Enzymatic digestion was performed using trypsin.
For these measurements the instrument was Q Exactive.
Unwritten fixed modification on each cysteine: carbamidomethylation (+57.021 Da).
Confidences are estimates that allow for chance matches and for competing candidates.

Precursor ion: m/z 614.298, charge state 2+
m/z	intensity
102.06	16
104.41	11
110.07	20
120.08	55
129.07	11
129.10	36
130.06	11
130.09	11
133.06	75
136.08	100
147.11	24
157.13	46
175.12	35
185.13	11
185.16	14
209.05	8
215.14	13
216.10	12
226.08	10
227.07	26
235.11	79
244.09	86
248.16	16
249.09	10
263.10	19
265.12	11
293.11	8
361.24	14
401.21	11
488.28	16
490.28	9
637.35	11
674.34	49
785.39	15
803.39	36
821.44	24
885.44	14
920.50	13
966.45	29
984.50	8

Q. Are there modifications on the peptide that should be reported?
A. Yes - oxidation on M5.

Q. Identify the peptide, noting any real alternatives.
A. DQVTM[Oxidation]FELTK, probability 99%

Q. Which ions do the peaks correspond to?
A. 102.06 -> imm. E, 120.08 -> imm. F, 129.10 -> y1-H2O, 130.09 -> y1-NH3, 147.11 -> y1, 216.10 -> a2, 226.08 -> b2-H2O, 227.07 -> b2-NH3, 244.09 -> b2, 248.16 -> y2, 361.24 -> y3, 490.28 -> y4, 637.35 -> y5, 821.44 -> y7-CH4SO, 885.44 -> y7, 920.50 -> y8-CH4SO, 984.50 -> y8
Probably mixed in: DFYEGELAER/2 at m/z 614.78, with 175.12 -> y1, 263.10 -> b2, 488.28 -> y4, 674.34 -> y6, 803.39 -> y7, 966.45 -> y8